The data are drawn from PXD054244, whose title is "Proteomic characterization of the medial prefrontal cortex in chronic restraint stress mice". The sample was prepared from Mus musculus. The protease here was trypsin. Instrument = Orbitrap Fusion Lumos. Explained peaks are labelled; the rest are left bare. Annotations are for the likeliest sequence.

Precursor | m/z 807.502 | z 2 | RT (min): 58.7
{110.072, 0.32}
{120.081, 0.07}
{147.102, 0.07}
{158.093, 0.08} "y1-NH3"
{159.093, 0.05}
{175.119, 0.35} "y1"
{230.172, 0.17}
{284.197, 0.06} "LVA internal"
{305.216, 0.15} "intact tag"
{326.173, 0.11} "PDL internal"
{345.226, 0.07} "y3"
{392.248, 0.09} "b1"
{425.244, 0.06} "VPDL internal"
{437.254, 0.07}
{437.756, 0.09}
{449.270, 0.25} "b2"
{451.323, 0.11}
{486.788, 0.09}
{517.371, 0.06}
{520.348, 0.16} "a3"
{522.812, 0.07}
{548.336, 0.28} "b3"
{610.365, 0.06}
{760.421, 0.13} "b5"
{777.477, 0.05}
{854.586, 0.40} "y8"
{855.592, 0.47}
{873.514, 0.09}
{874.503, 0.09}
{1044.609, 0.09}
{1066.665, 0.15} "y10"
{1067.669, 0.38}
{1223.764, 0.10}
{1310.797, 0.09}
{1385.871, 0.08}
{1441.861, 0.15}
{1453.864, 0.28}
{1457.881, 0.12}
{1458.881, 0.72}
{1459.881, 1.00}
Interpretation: (tmtpro)-SGVPDLVALLAVR, almost certain
Chemical formula: C67[13C]7H129N17[15N]2O20
Calculated monoisotopic mass: 1612.9837 Da
Share of listed intensity explained: 32%
Backbone bonds with an ion: 6 of 12
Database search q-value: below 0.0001
Protein's organism: Mus musculus
Precursor neutral mass: 1612.989 Da